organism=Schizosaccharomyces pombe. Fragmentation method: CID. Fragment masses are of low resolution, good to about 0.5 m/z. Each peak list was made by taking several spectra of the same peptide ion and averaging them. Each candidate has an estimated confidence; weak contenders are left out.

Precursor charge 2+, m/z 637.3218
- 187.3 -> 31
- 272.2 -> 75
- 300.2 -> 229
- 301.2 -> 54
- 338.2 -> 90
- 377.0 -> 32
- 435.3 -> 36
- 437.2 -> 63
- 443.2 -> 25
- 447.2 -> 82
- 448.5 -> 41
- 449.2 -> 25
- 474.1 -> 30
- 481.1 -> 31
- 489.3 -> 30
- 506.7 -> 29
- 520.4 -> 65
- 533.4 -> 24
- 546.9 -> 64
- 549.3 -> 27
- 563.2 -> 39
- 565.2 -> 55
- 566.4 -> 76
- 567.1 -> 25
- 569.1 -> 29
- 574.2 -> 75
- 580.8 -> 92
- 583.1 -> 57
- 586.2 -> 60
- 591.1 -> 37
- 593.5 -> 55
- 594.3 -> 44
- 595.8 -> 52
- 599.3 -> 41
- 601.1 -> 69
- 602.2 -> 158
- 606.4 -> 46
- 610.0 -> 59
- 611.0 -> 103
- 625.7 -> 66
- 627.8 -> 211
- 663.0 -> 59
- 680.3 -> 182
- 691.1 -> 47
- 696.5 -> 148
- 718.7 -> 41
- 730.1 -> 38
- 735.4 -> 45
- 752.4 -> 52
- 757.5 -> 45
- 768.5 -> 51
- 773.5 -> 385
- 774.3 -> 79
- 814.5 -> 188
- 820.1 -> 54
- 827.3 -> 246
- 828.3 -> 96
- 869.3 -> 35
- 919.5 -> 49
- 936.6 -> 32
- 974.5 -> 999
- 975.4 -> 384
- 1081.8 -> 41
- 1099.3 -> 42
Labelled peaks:
mz,ion
338.2,y2
437.2,y3
680.3,y5
827.3,y6
974.5,y7
580.8,y8^2
300.2,b2
447.2,b3
594.3,b4
936.6,b7
549.3,y4-17
919.5,b7-17
272.2,a2
828.3,y6+i
975.4,y7+i
Best candidate: LWFFNEVYR [firm]
Theoretical neutral mass: 1272.6291 Da; Organism: Schizosaccharomyces pombe; Residues whose order the peaks leave open: N5-E6, Y8-R9